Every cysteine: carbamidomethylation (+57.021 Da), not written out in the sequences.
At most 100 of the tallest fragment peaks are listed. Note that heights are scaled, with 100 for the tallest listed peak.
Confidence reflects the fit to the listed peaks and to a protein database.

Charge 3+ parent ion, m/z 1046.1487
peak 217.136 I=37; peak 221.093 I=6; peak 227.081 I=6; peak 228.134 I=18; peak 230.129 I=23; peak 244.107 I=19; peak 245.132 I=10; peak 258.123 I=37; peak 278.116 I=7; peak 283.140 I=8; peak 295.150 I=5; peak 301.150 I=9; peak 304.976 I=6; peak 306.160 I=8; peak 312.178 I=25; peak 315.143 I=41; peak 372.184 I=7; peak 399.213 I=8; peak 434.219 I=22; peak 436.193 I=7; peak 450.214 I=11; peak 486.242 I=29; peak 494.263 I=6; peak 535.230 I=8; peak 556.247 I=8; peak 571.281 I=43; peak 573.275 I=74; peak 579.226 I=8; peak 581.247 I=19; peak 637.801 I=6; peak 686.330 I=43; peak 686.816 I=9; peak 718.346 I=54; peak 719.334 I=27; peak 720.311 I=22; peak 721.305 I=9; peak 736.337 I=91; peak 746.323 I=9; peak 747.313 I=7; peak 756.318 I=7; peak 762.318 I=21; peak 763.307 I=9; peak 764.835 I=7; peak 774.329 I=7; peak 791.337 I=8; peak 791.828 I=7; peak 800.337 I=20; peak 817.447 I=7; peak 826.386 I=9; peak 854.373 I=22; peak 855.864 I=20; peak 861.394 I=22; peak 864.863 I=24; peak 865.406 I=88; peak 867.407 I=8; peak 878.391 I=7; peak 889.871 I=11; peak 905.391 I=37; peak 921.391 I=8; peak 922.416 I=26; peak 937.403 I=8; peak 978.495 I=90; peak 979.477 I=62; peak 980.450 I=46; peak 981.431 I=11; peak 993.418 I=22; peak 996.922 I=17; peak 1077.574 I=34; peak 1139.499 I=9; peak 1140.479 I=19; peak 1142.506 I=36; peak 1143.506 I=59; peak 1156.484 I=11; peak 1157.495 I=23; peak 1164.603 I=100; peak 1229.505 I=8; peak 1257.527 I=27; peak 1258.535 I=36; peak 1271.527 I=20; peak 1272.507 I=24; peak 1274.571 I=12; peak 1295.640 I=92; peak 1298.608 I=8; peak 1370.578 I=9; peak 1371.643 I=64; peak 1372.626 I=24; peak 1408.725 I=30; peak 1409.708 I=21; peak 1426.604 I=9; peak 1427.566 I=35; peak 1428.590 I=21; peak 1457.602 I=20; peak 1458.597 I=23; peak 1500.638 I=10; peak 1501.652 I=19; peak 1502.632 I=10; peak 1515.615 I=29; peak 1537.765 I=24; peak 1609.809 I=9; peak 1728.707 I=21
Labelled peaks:
- b(3)-H2O, 283.14
- b(3), 301.15
- y(2), 306.16
- b(4), 372.18
- y(3), 434.22
- b(6)-NH3, 556.25
- y(4), 571.28
- y(5), 718.35
- b(15)-H2O²⁺, 720.31
- b(16)-NH3²⁺, 756.32
- b(16)²⁺, 764.84
- b(17)-H2O²⁺, 791.34
- b(17)-NH3²⁺, 791.83
- b(17)²⁺, 800.34
- b(9), 854.37
- b(18)-H2O²⁺, 855.86
- b(18)²⁺, 864.86
- y(6), 865.41
- b(19)²⁺, 921.39
- y(7), 978.50
- y(8), 1077.57
- b(12), 1139.50
- y(9), 1164.60
- b(25)-H2O²⁺, 1274.57
- y(10), 1295.64
- b(14), 1370.58
- y(11), 1408.73
- b(15), 1457.60
- b(15) isotope, 1458.60
- y(12), 1537.77
- b(18), 1728.71
Best hit: ATQASNSGHPTSCASAAEIMSVLFFHQMR (confident, 99%)
Modifications: only the fixed ones
Elemental formula: C132H206N40O43S3
Mass error: -2.6 ppm
Matched intensity: 37%
Bond coverage: 18 of 28
Neutral mass: 3135.424 Da

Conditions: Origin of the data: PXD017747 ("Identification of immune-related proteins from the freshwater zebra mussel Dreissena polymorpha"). The sample derives from Dreissena polymorpha. The sample was digested using trypsin. The mass spectrometer used for acquisition was Q Exactive HF.